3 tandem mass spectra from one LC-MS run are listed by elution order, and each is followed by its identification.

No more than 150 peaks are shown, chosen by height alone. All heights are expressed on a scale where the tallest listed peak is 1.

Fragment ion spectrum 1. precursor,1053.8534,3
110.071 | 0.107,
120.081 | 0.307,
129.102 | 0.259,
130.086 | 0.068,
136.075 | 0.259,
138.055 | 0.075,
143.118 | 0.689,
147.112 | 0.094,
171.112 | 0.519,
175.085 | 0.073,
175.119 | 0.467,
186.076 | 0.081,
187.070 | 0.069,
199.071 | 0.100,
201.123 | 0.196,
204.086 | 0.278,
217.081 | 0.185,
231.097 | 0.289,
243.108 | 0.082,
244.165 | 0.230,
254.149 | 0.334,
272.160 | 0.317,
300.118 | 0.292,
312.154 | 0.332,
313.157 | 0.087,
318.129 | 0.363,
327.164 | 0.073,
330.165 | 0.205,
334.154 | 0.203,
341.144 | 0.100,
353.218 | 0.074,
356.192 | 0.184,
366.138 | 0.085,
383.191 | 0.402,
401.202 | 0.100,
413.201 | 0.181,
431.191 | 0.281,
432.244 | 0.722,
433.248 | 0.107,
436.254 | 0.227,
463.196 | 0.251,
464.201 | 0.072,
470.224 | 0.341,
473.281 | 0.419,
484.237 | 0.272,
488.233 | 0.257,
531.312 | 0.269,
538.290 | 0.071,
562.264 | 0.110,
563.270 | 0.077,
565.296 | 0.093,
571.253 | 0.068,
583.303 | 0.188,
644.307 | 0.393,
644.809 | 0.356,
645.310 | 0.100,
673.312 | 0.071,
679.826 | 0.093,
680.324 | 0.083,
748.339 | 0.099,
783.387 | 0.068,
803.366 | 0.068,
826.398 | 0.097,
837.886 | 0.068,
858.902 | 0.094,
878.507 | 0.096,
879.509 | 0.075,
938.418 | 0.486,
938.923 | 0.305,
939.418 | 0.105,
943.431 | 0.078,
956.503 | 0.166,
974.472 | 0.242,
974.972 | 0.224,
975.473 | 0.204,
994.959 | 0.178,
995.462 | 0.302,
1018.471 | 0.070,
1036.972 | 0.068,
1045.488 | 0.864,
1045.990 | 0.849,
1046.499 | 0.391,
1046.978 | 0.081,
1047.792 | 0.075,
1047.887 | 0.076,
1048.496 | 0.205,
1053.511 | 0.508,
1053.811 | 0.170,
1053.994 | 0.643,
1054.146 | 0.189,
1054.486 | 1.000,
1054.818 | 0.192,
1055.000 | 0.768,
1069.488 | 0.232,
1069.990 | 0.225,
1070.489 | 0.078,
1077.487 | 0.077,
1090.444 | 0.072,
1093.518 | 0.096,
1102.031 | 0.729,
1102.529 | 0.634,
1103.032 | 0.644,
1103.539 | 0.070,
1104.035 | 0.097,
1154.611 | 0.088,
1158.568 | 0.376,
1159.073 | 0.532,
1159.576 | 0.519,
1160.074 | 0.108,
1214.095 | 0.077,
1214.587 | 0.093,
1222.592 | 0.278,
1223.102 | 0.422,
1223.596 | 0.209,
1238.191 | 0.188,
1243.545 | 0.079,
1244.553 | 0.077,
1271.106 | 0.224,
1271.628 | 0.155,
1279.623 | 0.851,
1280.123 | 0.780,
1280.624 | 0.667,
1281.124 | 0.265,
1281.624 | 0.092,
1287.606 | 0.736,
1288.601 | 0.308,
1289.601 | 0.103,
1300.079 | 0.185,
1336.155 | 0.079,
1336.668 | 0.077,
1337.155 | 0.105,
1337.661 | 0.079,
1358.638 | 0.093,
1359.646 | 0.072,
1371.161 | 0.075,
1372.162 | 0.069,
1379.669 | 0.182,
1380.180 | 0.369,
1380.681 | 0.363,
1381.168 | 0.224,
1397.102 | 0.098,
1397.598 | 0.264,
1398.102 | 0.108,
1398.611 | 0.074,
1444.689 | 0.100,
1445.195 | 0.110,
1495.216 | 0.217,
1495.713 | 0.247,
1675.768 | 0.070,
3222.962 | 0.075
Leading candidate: AVTESINQLITLC(+57.02)TQQAPGQKEC(+57.02)DNALR selected as M+1
Chance of being right: 0.90
Observed mass: 3158.538 Da (M+1 peak)
Ion assignments: 143.118 a2; 171.112 b2; 175.119 y1; 199.071 ES-H2O internal; 201.123 VT internal; 217.081 ES internal; 231.097 TE internal; 243.108 NQ internal; 244.165 a3; 254.149 b3-H2O; 272.160 b3; 300.118 TES-H2O internal; 312.154 VTE-H2O internal; 313.157 VTE-H2O internal isotope; 318.129 TES internal; 330.165 VTE internal; 356.192 INQ internal; 383.191 b4-H2O; 401.202 b4; 470.224 b5-H2O; 473.281 y4; 488.233 b5; 583.303 b6-H2O; 644.307 y11^2; 644.809 y11^2 isotope; 645.310 y11^2 2nd isotope; 679.826 y12^2; 680.324 y12^2 isotope; 748.339 y6; 826.398 b8-NH3; 938.418 y16^2; 938.923 y16^2 isotope; 939.418 y16^2 2nd isotope; 956.503 b9; 994.959 y17^2; 995.462 y17^2 isotope; 1036.972 y18-NH3^2; 1045.488 y18^2; 1045.990 y18^2 isotope; 1046.499 y18^2 2nd isotope; 1093.518 y19-NH3^2; 1102.031 y19^2; 1102.529 y19^2 isotope; 1103.032 y19^2 2nd isotope; 1103.539 y19^2 3rd isotope; 1158.568 y20^2; 1159.073 y20^2 isotope; 1159.576 y20^2 2nd isotope; 1160.074 y20^2 3rd isotope; 1214.095 y21-NH3^2; 1214.587 y21-NH3^2 isotope; 1222.592 y21^2; 1223.102 y21^2 isotope; 1223.596 y21^2 2nd isotope; 1271.106 y22-NH3^2; 1279.623 y22^2; 1280.123 y22^2 isotope; 1280.624 y22^2 2nd isotope; 1281.124 y22^2 3rd isotope; 1287.606 y11; 1288.601 y11 isotope; 1289.601 y11 2nd isotope; 1336.155 y23^2; 1336.668 y23^2 isotope; 1358.638 y12; 1359.646 y12 isotope; 1371.161 y24-NH3^2; 1379.669 y24^2; 1380.180 y24^2 isotope; 1380.681 y24^2 2nd isotope

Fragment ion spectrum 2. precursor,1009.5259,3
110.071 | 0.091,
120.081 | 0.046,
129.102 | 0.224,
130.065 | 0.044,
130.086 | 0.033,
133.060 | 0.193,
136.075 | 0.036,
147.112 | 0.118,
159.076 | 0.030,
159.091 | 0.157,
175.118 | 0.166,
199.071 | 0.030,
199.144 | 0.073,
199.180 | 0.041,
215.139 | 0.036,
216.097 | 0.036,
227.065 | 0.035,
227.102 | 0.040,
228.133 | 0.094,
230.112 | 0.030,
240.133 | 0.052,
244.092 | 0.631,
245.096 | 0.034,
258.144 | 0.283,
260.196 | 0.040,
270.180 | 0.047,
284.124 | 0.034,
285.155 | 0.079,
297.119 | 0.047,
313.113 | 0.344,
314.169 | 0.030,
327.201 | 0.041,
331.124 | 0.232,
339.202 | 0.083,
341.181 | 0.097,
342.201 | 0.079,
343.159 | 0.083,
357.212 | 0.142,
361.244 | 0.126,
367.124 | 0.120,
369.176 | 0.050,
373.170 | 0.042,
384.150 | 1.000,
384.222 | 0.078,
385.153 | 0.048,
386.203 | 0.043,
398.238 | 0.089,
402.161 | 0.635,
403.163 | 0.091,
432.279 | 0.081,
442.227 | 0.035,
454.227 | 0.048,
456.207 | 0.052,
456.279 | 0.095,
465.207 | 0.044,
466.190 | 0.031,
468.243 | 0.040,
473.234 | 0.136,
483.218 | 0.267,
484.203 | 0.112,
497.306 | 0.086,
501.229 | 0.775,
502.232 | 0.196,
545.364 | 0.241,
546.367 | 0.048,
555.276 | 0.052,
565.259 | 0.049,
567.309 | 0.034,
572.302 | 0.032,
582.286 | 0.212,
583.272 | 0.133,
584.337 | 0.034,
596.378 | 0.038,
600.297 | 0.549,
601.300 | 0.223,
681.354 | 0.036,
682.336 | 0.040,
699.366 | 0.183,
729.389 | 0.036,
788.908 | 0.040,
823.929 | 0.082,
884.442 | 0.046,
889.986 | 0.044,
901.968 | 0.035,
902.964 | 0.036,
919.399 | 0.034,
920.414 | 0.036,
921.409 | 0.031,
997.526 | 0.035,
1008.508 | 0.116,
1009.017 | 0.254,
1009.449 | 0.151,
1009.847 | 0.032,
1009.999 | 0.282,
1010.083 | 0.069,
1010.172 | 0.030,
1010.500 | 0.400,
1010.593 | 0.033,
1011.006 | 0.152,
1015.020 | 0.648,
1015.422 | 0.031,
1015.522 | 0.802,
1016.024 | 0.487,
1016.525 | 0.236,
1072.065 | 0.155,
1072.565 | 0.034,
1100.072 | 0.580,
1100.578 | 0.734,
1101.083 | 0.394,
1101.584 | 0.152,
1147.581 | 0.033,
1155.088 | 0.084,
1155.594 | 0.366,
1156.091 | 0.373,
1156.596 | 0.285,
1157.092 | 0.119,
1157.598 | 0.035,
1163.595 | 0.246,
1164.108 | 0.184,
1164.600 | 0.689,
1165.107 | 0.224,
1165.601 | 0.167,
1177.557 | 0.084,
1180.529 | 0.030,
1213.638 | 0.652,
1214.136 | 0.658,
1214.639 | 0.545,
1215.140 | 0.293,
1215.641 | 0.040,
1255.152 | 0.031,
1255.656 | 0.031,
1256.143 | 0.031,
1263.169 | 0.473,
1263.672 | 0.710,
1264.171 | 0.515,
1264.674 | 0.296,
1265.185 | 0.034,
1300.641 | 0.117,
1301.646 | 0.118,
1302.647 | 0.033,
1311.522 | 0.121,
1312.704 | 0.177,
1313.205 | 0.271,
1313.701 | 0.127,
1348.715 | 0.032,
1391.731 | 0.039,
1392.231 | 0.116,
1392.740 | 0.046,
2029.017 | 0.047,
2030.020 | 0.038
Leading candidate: DQSAVVVQGLPEGVAFKHPENYDLATLK selected as M+1
Chance of being right: 0.90
Observed mass: 3025.556 Da (M+1 peak)
Ion assignments: 110.071 imm(H); 120.081 imm(F); 129.102 y1-H2O; 130.086 y1-NH3; 136.075 imm(Y); 147.112 y1; 159.076 SA internal; 199.144 VV internal; 215.139 TL internal; 216.097 a2; 227.065 b2-NH3; 227.102 PE internal; 228.133 VQ internal; 240.133 SAV-H2O internal; 244.092 b2; 245.096 b2 isotope; 258.144 SAV internal; 260.196 y2; 270.180 AVV internal; 284.124 PEG internal; 285.155 VQG internal; 313.113 b3-H2O; 327.201 VVQ internal; 331.124 b3; 357.212 SAVV internal; 361.244 y3; 384.150 b4-H2O; 384.222 VVQG internal; 385.153 b4-H2O isotope; 386.203 QSAV internal; 398.238 VQGL internal; 402.161 b4; 403.163 b4 isotope; 432.279 y4; 454.227 PEGVA internal; 473.234 a5; 483.218 b5-H2O; 484.203 b5-NH3; 501.229 b5; 502.232 b5 isotope; 545.364 y5; 546.367 y5 isotope; 572.302 a6; 582.286 b6-H2O; 583.272 b6-NH3; 600.297 b6; 601.300 PEGVAF internal; 681.354 b7-H2O; 682.336 b7-NH3; 699.366 b7; 823.929 y14^2; 884.442 b9; 901.968 y16^2; 997.526 b10; 1015.020 y18^2; 1015.522 y18^2 isotope; 1016.024 y18^2 2nd isotope; 1016.525 y18^2 3rd isotope; 1100.072 y20^2; 1100.578 y20^2 isotope; 1101.083 y20^2 2nd isotope; 1101.584 y20^2 3rd isotope; 1155.088 y21-H2O^2; 1155.594 y21-NH3^2; 1156.091 y21-NH3^2 isotope; 1156.596 y21-NH3^2 2nd isotope; 1157.092 y21-NH3^2 3rd isotope; 1163.595 y10; 1164.600 y10 isotope; 1165.601 y10 2nd isotope; 1213.638 y22^2; 1214.136 y22^2 isotope; 1214.639 y22^2 2nd isotope; 1215.140 y22^2 3rd isotope; 1263.169 y23^2; 1263.672 y23^2 isotope; 1264.171 y23^2 2nd isotope; 1264.674 y23^2 3rd isotope; 1300.641 y11; 1301.646 y11 isotope; 1302.647 y11 2nd isotope; 1312.704 y24^2; 1313.205 y24^2 isotope; 1313.701 y24^2 2nd isotope; 1391.731 y26^2; 1392.231 y26^2 isotope; 1392.740 y26^2 2nd isotope; 2029.017 y18; 2030.020 y18 isotope

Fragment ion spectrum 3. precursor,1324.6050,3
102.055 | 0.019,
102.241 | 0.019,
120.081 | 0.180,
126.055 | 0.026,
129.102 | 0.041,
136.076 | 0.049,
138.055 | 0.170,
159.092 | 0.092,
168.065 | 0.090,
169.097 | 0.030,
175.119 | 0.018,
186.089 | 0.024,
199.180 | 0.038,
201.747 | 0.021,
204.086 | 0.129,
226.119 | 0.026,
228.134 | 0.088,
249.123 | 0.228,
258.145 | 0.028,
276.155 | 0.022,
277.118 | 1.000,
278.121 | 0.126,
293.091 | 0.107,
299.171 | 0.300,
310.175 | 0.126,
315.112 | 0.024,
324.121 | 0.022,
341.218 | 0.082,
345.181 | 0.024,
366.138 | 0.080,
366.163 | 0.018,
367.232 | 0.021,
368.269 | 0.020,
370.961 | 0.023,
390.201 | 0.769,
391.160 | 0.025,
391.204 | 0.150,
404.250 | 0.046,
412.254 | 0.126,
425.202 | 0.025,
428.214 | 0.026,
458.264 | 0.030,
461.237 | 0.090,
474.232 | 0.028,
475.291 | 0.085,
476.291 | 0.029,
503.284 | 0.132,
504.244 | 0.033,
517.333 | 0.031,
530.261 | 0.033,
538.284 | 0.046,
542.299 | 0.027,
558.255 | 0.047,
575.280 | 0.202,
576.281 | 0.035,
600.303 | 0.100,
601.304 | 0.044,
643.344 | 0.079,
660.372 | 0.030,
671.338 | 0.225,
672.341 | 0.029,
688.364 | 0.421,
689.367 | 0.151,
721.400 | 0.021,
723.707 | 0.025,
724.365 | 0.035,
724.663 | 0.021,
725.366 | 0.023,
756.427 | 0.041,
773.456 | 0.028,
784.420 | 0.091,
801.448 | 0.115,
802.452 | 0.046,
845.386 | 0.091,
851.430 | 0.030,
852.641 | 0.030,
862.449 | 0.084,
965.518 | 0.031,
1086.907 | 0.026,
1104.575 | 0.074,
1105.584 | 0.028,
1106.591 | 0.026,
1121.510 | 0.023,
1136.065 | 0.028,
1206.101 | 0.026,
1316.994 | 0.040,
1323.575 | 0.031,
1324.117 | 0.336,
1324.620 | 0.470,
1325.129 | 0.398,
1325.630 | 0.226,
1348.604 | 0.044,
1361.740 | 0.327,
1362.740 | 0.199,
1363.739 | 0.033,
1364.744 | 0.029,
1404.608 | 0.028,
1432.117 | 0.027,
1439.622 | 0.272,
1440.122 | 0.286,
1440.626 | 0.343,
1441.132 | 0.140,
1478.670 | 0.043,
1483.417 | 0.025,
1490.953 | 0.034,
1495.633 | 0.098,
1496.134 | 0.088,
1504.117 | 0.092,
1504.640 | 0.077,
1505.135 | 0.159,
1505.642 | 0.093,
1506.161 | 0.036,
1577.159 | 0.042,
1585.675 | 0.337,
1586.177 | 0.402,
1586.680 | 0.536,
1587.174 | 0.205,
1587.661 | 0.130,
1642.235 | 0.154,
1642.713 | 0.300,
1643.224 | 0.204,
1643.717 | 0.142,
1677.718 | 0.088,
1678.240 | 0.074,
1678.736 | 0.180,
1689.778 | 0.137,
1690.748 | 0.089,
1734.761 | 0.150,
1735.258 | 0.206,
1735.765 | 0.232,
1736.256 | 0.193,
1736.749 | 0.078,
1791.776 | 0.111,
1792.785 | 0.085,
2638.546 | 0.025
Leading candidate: FEIINAIYEPTEEEC(+57.02)EWKPDEEDEISEELKEK selected as M+1
Chance of being right: 0.90
Observed mass: 3970.793 Da (M+1 peak)
Ion assignments: 102.055 imm(E); 120.081 imm(F); 129.102 y1-H2O; 136.076 imm(Y); 159.092 imm(W); 228.134 IN internal; 249.123 a2; 258.145 y2-H2O; 276.155 y2; 277.118 b2; 278.121 b2 isotope; 299.171 INA internal; 341.218 IIN internal; 390.201 b3; 391.204 b3 isotope; 404.250 y3; 412.254 IINA internal; 475.291 a4; 476.291 a4 isotope; 503.284 b4; 517.333 y4; 600.303 b5-NH3; 601.304 b5-NH3 isotope; 660.372 a6; 671.338 b6-NH3; 672.341 b6-NH3 isotope; 688.364 b6; 689.367 b6 isotope; 773.456 a7; 784.420 b7-NH3; 801.448 b7; 802.452 b7 isotope; 845.386 y14^2; 862.449 y7; 1104.575 y9; 1105.584 y9 isotope; 1106.591 y9 2nd isotope; 1439.622 y23^2; 1440.122 y23^2 isotope; 1440.626 y23^2 2nd isotope; 1441.132 y23^2 3rd isotope; 1495.633 y24-NH3^2; 1496.134 y24-NH3^2 isotope; 1577.159 y25-NH3^2; 1585.675 y25^2; 1586.177 y25^2 isotope; 1586.680 y25^2 2nd isotope; 1587.174 y25^2 3rd isotope; 1689.778 y14; 1734.761 y28^2; 1735.258 y28^2 isotope; 1735.765 y28^2 2nd isotope; 1736.256 y28^2 3rd isotope

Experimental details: The biological source of the sample is Homo sapiens. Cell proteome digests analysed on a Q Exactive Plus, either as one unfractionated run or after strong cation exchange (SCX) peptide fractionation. Sample conditions: method: strong cation exchange fractionation; extract: strong cation exchange peptide fraction; fraction: SCX fraction 5. Digest: trypsin. Dissociation method: HCD.